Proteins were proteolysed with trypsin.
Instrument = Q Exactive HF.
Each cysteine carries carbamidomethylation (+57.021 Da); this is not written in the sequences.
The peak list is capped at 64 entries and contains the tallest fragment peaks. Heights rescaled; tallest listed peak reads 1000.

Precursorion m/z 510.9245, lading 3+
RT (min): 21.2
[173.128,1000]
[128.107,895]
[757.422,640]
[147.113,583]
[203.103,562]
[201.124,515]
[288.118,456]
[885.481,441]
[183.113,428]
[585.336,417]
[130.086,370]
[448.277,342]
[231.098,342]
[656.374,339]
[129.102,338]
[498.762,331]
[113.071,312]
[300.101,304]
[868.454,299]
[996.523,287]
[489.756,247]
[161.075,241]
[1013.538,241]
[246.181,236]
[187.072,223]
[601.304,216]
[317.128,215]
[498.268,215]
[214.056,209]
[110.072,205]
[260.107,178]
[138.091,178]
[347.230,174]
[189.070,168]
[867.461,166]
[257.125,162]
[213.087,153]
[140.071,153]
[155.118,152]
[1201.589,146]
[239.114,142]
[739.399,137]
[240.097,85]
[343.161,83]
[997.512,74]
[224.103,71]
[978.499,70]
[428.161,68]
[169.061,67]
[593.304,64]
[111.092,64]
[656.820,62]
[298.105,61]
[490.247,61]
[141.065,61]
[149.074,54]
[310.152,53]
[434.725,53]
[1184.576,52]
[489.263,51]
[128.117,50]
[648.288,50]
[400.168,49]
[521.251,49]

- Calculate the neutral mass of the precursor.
  The m/z less the proton mass (1.00728), all multiplied by 3, is 1529.752 Da.

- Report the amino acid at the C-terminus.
  Lysine [K].

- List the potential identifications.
  VTEGMQQTAHTTVK, 99%

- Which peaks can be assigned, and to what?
  * 110.072 = H immonium
* 129.102 = y1-18
* 130.086 = y1-17
* 147.113 = y1
* 161.075 = GM-28 internal
* 169.061 = EG-18 internal
* 173.128 = a2
* 183.113 = b2-18
* 187.072 = EG internal
* 189.070 = GM internal
* 201.124 = b2
* 203.103 = TT internal
* 213.087 = TE-18 internal
* 231.098 = TE internal
* 239.114 = HT internal
* 246.181 = y2
* 257.125 = QQ internal
* 260.107 = MQ internal
* 288.118 = TEG internal
* 310.152 = TAH internal
* 317.128 = GMQ internal
* 347.230 = y3
* 448.277 = y4
* 498.268 = y9-18^2
* 498.762 = y9-17^2
* 585.336 = y5
* 601.304 = y11^2
* 656.374 = y6
* 656.820 = y12-18^2
* 757.422 = y7
* 867.461 = y8-18
* 868.454 = y8-17
* 885.481 = y8
* 1013.538 = y9
* 1184.576 = y11-17

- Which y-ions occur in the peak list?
  y1, y2, y3, y4, y5, y6, y7, y8, y9 and y11.

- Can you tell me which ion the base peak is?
  mz=173.128; ion=a2; description=the first 2 residues (VT), charge 1+, minus CO